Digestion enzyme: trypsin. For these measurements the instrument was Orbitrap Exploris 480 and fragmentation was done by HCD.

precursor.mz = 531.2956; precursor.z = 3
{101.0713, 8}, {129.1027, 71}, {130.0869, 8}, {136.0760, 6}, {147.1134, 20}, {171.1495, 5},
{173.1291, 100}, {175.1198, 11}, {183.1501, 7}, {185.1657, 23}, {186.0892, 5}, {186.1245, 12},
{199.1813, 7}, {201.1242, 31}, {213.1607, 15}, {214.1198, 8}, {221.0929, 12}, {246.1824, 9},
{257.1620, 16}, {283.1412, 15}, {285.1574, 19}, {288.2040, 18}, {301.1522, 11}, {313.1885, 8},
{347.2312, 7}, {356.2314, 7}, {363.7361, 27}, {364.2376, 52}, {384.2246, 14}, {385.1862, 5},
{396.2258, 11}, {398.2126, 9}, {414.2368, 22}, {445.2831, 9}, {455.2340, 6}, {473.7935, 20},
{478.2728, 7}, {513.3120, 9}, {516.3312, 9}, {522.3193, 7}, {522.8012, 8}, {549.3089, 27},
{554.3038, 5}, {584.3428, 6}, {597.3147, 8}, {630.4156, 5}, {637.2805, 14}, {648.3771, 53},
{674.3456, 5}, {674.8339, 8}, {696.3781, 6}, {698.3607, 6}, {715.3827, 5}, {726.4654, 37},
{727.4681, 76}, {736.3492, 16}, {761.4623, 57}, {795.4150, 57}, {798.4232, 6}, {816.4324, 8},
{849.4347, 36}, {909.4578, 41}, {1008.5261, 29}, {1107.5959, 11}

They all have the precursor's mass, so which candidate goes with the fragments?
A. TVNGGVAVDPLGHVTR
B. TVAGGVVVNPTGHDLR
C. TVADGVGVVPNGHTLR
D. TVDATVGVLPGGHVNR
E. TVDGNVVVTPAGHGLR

Answer: B (TVAGGVVVNPTGHDLR). Per candidate, the matched b and y ions number 4 for A, 14 for B, 5 for C, 3 for D and 4 for E.

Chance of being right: 99%
Peaks accounted for: 173.1291 (a_2); 795.4150 (y_7); 909.4578 (y_8); 201.1242 (b_2); 1008.5261 (y_9); 285.1574 (int. VAGG); 288.2040 (y_2); 1107.5959 (y_10); 175.1198 (y_1); 398.2126 (y_7^2+); 214.1198 (int. GGV); 597.3147 (y_5); 313.1885 (int. VVN); 584.3428 (b_7); 696.3781 (y_14^2+); 455.2340 (y_8^2+); 698.3607 (y_6); 554.3038 (y_10^2+); 186.0892 (int. AGG)